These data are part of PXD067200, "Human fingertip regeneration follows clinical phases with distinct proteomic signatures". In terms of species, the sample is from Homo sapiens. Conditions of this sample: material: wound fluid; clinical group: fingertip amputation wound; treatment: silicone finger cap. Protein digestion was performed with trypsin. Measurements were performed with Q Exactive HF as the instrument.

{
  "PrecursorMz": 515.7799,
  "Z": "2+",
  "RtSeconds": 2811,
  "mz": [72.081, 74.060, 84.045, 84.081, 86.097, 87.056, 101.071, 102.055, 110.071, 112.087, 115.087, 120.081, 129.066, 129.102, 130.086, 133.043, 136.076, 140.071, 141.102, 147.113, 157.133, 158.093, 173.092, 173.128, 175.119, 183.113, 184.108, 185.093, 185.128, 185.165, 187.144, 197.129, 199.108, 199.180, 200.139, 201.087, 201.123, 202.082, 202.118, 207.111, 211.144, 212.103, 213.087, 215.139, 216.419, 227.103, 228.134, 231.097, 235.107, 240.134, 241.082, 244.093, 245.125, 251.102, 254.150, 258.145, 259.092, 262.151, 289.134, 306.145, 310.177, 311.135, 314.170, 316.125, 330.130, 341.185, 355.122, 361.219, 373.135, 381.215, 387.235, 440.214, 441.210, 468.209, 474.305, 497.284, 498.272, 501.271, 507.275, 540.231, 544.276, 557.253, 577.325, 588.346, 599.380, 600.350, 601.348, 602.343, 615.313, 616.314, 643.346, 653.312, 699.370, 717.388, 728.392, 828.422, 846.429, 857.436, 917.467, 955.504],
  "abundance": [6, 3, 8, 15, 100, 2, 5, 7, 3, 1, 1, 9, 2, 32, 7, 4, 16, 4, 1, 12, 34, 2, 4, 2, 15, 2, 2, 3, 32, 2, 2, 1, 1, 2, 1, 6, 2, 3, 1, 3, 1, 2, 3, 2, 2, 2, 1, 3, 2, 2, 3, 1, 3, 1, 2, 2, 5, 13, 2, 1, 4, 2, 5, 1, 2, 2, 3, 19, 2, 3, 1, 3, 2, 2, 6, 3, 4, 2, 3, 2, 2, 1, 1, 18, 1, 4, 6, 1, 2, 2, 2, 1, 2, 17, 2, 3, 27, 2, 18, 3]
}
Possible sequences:
1. IAEENIVSR, 99%
Precursor error: -0.2 ppm | Intensity explained: 62% | Bond coverage: 8 of 8 | Species: Homo sapiens | Termini: one end was not made by the enzyme | Stretches of unproven order: none
Labelled peaks:
72.081	imm(V)
84.045	imm(E-H2O)
86.097	imm(L/I)
87.056	imm(N)
102.055	imm(E)
112.087	imm(R-NH3)
157.133	a2
158.093	y1-NH3
173.092	int. AE-CO
175.119	y1
185.128	b2
200.139	int. NI-CO
201.087	int. AE
228.134	int. NI
231.097	int. EE-CO
241.082	int. EE-H2O
244.093	int. EN
245.125	y2-NH3
259.092	int. EE
262.151	y2
314.170	b3
330.130	int. AEE
355.122	int. EEN-H2O
361.219	y3
373.135	int. EEN
474.305	y4
540.231	b5-NH3
557.253	b5
588.346	y5
653.312	b6-NH3
717.388	y6
828.422	y7-H2O
846.429	y7
917.467	y8